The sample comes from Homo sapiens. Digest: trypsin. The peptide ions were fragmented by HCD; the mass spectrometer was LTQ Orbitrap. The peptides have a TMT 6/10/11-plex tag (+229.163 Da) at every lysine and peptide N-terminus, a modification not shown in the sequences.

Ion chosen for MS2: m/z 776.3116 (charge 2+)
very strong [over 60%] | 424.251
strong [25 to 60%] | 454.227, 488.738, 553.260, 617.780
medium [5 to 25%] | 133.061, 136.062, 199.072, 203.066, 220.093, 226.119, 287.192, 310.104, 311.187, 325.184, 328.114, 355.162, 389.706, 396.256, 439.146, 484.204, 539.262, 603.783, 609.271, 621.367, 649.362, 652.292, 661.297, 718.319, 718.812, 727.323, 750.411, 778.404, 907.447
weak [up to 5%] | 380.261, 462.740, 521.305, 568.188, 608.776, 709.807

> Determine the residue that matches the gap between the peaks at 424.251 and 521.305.
The spacing comes out at 97.054. That corresponds to proline (P), residue mass 97.053.

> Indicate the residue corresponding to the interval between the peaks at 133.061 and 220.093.
The step is 87.032; serine (S) has residue mass 87.032 and matches it.

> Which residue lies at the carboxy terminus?
Residue: asparagine (N).

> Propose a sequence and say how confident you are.
GHPQEES(+79.97)EESN, 99%

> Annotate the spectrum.
y_1 at 133.061; y_2 at 220.093; b_1 at 287.192; b_2 at 424.251; b_3 at 521.305; b_4 at 649.362; b_5 at 778.404; b_5(2+) at 389.706; b_6 at 907.447; b_6(2+) at 454.227; y_2-17 at 203.066; b_7-98(2+) at 488.738; b_8-98(2+) at 553.260; b_9-98(2+) at 617.780; b_10-98(2+) at 661.297; a_2 at 396.256; a_4 at 621.367; a_5 at 750.411; prec-98(2+) at 727.323; internal PQ at 226.119; internal PQE at 355.162; internal PQEE at 484.204

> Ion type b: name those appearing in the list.
b1, b2, b3, b4, b5 and b6.